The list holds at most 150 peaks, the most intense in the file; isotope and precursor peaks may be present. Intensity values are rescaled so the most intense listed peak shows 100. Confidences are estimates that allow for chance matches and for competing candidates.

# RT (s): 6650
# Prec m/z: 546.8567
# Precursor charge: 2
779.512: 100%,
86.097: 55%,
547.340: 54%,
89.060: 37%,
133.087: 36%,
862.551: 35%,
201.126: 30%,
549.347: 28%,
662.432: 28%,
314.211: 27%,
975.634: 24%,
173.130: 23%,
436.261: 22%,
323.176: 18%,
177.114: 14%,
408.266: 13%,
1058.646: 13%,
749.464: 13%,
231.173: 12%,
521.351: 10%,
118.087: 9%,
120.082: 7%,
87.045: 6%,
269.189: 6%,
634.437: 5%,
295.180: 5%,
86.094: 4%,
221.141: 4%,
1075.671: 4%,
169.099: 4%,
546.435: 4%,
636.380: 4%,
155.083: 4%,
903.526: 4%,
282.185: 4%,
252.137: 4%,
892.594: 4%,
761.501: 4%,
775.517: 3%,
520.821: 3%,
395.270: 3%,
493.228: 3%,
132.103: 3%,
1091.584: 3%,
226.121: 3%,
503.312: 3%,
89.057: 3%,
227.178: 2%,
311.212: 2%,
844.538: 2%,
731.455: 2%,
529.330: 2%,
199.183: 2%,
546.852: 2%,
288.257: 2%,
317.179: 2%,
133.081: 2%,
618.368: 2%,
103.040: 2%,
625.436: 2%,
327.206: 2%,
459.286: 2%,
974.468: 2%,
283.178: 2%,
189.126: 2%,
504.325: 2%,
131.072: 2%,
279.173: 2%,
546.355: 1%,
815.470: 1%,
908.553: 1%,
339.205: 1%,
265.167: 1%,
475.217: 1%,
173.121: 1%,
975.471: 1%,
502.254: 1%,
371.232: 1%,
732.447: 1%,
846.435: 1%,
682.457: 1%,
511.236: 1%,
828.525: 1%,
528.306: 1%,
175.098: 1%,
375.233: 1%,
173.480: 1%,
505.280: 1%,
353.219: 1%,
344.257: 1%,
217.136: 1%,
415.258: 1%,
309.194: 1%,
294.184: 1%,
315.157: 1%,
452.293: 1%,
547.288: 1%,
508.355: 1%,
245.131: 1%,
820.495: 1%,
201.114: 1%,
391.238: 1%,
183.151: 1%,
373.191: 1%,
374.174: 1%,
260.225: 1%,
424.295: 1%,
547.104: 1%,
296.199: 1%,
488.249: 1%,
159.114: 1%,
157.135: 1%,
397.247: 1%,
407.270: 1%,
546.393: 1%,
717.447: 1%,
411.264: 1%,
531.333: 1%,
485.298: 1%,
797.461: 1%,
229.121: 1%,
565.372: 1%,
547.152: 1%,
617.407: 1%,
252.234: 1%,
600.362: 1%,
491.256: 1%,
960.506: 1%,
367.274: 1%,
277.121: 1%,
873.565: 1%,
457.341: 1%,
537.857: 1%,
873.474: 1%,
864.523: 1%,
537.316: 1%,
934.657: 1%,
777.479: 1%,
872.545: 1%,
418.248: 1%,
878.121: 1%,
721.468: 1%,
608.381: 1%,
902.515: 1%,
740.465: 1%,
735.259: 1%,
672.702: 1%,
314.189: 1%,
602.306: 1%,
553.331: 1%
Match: SLIPGPALLLV (confidence 99%)
Mods: none
Chemical formula: C53H93N11O13
Error: +3.1 ppm
Bonds covered: 8 of 10
Stretches of unproven order: S1-L2, P6-A7
Labelled peaks: 779.512 is y8, 86.097 is imm(L/I), 862.551 is b9, 201.126 is b2, 549.347 is PGPALL internal, 314.211 is b3, 975.634 is b10, 173.130 is a2, 436.261 is PGPAL internal, 323.176 is PGPA internal, 749.464 is b8, 231.173 is y2, 118.087 is y1, 169.099 is PA internal, 636.380 is b7, 155.083 is PG internal, 282.185 is PAL internal, 252.137 is PGP internal, 892.594 is y9, 395.270 is PALL internal, 226.121 is GPA internal, 227.178 is LI internal, 844.538 is b9-H2O, 731.455 is b8-H2O, 199.183 is LI-CO internal, 618.368 is b7-H2O, 625.436 is y6, 339.205 is GPAL internal, 682.457 is y7, 344.257 is y3, 508.355 is PALLL internal, 296.199 is b3-H2O, 411.264 is b4, 457.341 is y4, 537.857 is prec-H2O 2+, 721.468 is a8, 608.381 is a7

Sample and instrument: The origin of the sample is Homo sapiens. Sample conditions: run type: fraction series; strain: SK-N-MC expressing HLA-A*02:01; material: cells; health: Ewing sarcoma; treatment: untreated; extract: HLA class I peptides (bb7.2 immunoprecipitation); fraction: 4. A protease was not used on the sample before the peptides were measured. Measurements were performed with Orbitrap Fusion as the instrument.